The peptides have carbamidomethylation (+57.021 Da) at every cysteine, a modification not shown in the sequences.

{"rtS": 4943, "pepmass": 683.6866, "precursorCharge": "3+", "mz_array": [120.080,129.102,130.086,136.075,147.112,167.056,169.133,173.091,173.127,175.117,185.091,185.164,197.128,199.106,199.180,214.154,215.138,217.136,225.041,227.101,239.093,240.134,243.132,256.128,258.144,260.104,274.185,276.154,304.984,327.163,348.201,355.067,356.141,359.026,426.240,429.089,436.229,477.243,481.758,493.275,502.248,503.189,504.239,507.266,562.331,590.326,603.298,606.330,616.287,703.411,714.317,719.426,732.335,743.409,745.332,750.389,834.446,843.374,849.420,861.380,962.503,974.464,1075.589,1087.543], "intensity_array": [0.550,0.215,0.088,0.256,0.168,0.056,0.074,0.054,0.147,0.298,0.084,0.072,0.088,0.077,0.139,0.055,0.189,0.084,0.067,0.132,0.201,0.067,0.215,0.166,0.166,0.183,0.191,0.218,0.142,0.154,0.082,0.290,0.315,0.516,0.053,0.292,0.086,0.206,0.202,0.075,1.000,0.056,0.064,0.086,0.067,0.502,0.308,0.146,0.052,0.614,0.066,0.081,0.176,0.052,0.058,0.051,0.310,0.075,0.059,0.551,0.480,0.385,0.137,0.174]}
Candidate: PLHELIMQLLEETPEEK (confidence 0.99)
Calculated mass: 2048.0500 Da | Mass error: -5.9 ppm | Bond coverage: 13 of 16 | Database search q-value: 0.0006 | Taxon: Mus musculus | Measured neutral mass: 2048.038 Da | Order not shown by the fragments: P1-H3, P14-E15
Annotated peaks:
y4: 502.25
b6: 703.41
y7: 861.38
b5: 590.33
b8: 962.50
y8: 974.46
int. PEE: 356.14
b7: 834.45
y5: 603.30
y2: 276.15
y1-H2O: 129.10
int. EL: 243.13
b4: 477.24
b8 2+: 481.76
int. EL-CO: 215.14
int. MQ: 260.10
y6: 732.34
y9: 1087.54
y1: 147.11
y2-H2O: 258.14
b9: 1075.59
int. PE: 227.10
y1-NH3: 130.09
b3: 348.20
int. TP: 199.11
int. LHEL: 493.28
y7-H2O: 843.37
a5: 562.33

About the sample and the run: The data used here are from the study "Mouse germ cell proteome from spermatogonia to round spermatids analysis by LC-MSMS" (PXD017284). The sample was obtained from Mus musculus. Conditions of this sample: material: male germ cells; fraction: fraction 2. The protease here was trypsin. Spectra from Q Exactive HF, fragmentation method HCD.